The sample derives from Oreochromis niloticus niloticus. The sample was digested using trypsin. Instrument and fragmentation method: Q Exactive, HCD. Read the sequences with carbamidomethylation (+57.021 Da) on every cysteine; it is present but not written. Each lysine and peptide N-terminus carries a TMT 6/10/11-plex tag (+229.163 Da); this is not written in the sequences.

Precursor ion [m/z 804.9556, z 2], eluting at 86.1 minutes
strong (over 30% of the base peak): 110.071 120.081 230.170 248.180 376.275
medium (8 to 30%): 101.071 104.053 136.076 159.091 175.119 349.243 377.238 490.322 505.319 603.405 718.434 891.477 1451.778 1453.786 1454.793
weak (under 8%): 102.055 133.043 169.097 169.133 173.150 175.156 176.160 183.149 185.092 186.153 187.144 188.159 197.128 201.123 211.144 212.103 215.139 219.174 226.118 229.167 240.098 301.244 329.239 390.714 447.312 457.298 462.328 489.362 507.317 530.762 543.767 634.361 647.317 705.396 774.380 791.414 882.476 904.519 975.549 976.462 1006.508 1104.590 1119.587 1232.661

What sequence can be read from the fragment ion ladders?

Neutral precursor mass: 1607.897 Da, from m/z 804.9556 at charge 2+.

Starting from water plus a proton (19.018), the y series reads from the C-terminus:
y1 376.275: +357.257 = K(+229.16)
y2 505.319: +129.044 = E
y3 634.361: +129.042 = E
y4 705.396: +71.035 = A
y5 891.477: +186.081 = W
y6 1006.508: +115.031 = D
y7 1119.587: +113.079 = L/I
y8 1232.661: +113.074 = L/I
From the final y ion to the whole peptide (MH+): 376.24 = F with the terminal +229.16

Take a proton (1.007) as the start and read the b series from the N-terminus:
b1 377.238: +376.231 = F with the terminal +229.16
b2 490.322: +113.084 = L/I
b3 603.405: +113.083 = L/I
b4 718.434: +115.029 = D
b5 904.519: +186.085 = W
b6 975.549: +71.030 = A
b7 1104.590: +129.041 = E
(MH+ - H2O) less the final b ion: 486.30 = tentatively E + K(+229.16), order unknown

The peptide in the match is FILDWAEEK, at 1607.896 Da by calculation. Note that the steps do not separate L from I.

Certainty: 99%
Interpreted peaks:
102.055,imm(E)
120.081,imm(F)
159.091,imm(W)
230.170,intact tag
349.243,a1
376.275,y1
377.238,b1
462.328,a2
490.322,b2
505.319,y2
603.405,b3
634.361,y3
705.396,y4
718.434,b4
891.477,y5
904.519,b5
975.549,b6
1006.508,y6
1104.590,b7
1119.587,y7
1232.661,y8